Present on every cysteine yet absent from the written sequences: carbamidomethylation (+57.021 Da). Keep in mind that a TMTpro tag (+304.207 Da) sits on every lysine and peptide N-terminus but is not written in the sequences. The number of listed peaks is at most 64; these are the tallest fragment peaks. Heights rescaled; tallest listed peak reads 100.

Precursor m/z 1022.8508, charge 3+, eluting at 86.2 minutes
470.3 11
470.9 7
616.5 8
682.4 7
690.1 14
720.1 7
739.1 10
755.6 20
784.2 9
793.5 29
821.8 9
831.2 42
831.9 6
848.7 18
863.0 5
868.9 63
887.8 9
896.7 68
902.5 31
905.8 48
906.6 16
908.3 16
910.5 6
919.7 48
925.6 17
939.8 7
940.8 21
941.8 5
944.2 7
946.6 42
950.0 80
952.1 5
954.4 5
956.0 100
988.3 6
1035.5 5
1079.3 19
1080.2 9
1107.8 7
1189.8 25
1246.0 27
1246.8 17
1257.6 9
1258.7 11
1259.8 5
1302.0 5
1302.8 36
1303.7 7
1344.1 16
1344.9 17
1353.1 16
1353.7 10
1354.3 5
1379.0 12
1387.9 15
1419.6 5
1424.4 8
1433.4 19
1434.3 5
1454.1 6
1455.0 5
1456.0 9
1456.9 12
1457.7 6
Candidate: SKDYEFMWNPHLGYILTCPS
Assignment confidence: 99%
Other candidates: -
Modifications: only the fixed ones
Chemical formula: C129[13C]14H210N28[15N]4O38S2
Calculated mass: 3065.5276 Da
Mass error: +1.0 ppm
Intensity explained: 35%
Cleavages seen: 12 of 19
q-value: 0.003
Protein match: Creatine kinase B-type (CKB, P12277)
Stretches of unproven order: S1-D3, Y4-E5, P10-L12, C18-S20
Assigned peaks: b3 2+ = 470.3, b5 2+ = 616.5, b6 2+ or y6 = 690.1, b13 3+ = 739.1, b7 2+ = 755.6, b14 3+ = 793.5, b15 3+ = 831.2, b8 2+ = 848.7, b16 3+ = 868.9, b17 3+ = 902.5, b9 2+ = 905.8, y8 = 910.5, b3 = 939.8, b12 2+ = 1079.3, b13 2+ = 1107.8, b15 2+ = 1246.0, y11 = 1257.6, b17 2+ = 1353.1, b6 = 1379.0

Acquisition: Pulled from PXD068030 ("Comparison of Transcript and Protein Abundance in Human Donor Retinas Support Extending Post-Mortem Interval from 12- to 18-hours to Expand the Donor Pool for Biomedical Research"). Origin (species): Homo sapiens. Experimental condition: material: retina (macular punch inferior to fovea); mixed in multiplex: post-mortem interval 12 h and 18 h, 7 donors; fraction: high pH fraction 33% acetonitrile. The proteins had been digested by trypsin. Fragmentation: CID; instrument: Orbitrap Eclipse. Fragment masses are of low resolution, good to about 0.5 m/z.